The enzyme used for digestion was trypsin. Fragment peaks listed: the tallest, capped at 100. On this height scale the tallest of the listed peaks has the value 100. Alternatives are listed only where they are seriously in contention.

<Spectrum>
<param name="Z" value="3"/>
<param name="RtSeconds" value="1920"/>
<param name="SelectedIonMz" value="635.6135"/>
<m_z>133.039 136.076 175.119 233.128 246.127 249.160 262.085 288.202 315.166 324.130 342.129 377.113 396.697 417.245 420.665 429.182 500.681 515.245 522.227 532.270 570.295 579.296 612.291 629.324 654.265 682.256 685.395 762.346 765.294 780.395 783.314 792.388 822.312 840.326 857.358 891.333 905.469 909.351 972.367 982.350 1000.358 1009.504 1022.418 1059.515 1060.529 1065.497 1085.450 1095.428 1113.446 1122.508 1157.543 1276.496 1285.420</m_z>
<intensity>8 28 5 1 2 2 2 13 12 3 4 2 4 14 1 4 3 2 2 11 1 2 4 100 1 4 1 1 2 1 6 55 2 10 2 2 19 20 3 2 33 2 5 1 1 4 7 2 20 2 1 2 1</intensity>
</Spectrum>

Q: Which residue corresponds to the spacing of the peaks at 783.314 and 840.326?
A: The observed gap, 57.012, agrees with the residue mass of glycine (G), 57.021.

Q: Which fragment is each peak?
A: y1 = 175.119 | y2 = 288.202 | y3 = 417.245 | y4 = 532.270 | y5 = 629.324 | y5^2 = 315.166 | y6 = 792.388 | y6^2 = 396.697 | y7 = 905.469 | y8 = 1065.497 | y9 = 1122.508 | y10^2 = 612.291 | b3 = 324.130 | b5 = 522.227 | b6 = 682.256 | b7 = 783.314 | b8 = 840.326 | b8^2 = 420.665 | b9 = 1000.358 | b9^2 = 500.681 | b10 = 1113.446 | b11 = 1276.496 | y4-17 = 515.245 | b7-18 = 765.294 | b8-18 = 822.312 | b9-18 = 982.350 | b10-18 = 1095.428 | a6 = 654.265 | a9 = 972.367 | a10 = 1085.450 | internal TC(+57.02) = 262.085 | internal PDE = 342.129 | Imm-Y = 136.076

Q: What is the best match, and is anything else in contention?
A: GEHPTC(+57.02)TGC(+57.02)IYPDEIR 0.99

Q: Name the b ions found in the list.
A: b3, b5, b6, b7, b8, b9, b10 and b11.

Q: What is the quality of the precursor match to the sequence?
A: Referenced to the computed m/z of 635.6137, the error is -0.3 ppm.

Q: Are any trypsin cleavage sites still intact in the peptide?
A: Count: 0.

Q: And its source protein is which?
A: tripeptidyl-peptidase II (SMACR_08129, A0A8S8ZGP7), residues 195 to 210.